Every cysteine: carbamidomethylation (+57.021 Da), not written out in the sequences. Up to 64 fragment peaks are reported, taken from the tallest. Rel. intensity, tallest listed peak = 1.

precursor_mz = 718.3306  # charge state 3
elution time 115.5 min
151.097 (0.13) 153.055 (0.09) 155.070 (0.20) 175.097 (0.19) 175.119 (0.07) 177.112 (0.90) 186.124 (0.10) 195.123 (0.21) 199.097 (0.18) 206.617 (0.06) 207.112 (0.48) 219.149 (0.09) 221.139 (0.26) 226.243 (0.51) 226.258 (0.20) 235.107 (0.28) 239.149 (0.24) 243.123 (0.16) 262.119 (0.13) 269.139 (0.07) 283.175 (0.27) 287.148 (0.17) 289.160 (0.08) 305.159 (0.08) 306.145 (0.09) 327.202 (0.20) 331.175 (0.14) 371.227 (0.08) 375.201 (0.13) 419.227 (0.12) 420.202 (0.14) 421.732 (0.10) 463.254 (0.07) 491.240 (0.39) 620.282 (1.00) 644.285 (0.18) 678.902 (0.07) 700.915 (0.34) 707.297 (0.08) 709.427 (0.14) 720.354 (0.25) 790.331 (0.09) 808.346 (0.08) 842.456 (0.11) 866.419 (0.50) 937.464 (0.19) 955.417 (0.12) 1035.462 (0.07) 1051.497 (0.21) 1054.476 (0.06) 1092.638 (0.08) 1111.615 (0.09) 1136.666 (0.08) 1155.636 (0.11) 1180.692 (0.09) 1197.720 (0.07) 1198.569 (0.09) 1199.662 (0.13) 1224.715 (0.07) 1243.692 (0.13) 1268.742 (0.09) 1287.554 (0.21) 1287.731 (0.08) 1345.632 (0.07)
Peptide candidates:
  AYADGTQTFFNAFVEAMNR	99%
Modifications: none; Molecular formula: C96H137N25O30S; Matched intensity: 36%; Neutral mass: 2151.970 Da; Residues whose order the peaks leave open: A1-Y2, D4-Q7, F13-V14
Peak annotations:
y(1) +R	175.12
y(2) +N	289.16
y(3) +M	420.20
y(4) +A	491.24
y(5) +E	620.28
y(7) +FV	866.42
y(8) +A	937.46
y(9) +N	1051.50
y(10) +F	1198.57
y(11) +F	1345.63
b(2) +AY	235.11
b(3) +A	306.15
b(7)	707.30
b(8) +T	808.35
b(9) +F	955.42
b(12) +FNA	1287.55
b(8)-H2O	790.33
a(2)	207.11

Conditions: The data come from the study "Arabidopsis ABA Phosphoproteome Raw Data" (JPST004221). The sample under study is from Arabidopsis thaliana. Recorded for this sample: strain: Col-0; genotype: wild type; material: root; treatment: abscisic acid (ABA); dose: 50 µM; time: 0 min; extract: phosphopeptide enrichment (HAMMOC). Protease: trypsin. Instrument used: Q Exactive. Fragmentation used: HCD.